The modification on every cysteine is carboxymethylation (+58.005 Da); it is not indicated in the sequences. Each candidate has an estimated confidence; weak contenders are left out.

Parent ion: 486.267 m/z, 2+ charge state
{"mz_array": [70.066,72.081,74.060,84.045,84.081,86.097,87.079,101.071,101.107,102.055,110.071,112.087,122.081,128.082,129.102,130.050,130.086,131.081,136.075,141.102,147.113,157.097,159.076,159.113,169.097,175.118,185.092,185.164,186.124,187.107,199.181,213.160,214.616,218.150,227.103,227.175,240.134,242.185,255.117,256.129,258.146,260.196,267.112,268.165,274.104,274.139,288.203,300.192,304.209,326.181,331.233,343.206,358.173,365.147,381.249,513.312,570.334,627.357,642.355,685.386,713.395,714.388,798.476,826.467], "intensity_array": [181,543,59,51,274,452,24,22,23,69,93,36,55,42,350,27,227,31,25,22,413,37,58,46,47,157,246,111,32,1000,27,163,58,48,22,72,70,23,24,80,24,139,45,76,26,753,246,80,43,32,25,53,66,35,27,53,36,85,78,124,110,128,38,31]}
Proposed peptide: ASVSGGGLPAR
Posterior probability: 99%
PTMs: none
Molecular formula: C40H70N14O14
Calculated monoisotopic mass: 970.5196 Da
Intensity explained: 37%
Backbone bonds with an ion: 7 of 10
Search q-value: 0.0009
Protein: Carbonic anhydrase (CA4, F7ADG4)
Location: 100-110
Taxon: Callithrix jacchus
Neutral mass: 970.519 Da
Order not fixed by the main ion series: A1-S2, G7-L8, P9-A10
Fragment annotation: imm. P at 70.066, imm. V at 72.081, imm. L/I at 86.097, imm. R-NH3 at 112.087, a2 at 131.081, b2 at 159.076, y1 at 175.118, b3-H2O at 240.134, int SVS-H2O at 256.129, b3 at 258.146, int GLP at 268.165, int SVS at 274.139, y3-NH3 at 326.181, y3 at 343.206, y5 at 513.312, y6 at 570.334, y7 at 627.357, y8 at 714.388

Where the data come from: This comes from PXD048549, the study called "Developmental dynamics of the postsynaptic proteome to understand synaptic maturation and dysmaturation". Species listed for the study: Callithrix jacchus and Mus musculus. The study tracks how the protein composition of the postsynaptic density changes during brain development in mice (2 to 12 weeks) and common marmosets (0 to 24 months) using label-free proteomics of purified postsynaptic density fractions. This dataset holds a single marmoset brain run, so it supports no within-dataset comparison. Conditions of this sample: health: normal; time: adult; extract: postsynaptic density fraction. Proteins were subjected to digestion with trypsin. Fragmentation was carried out by HCD, with Q Exactive HF-X as the instrument.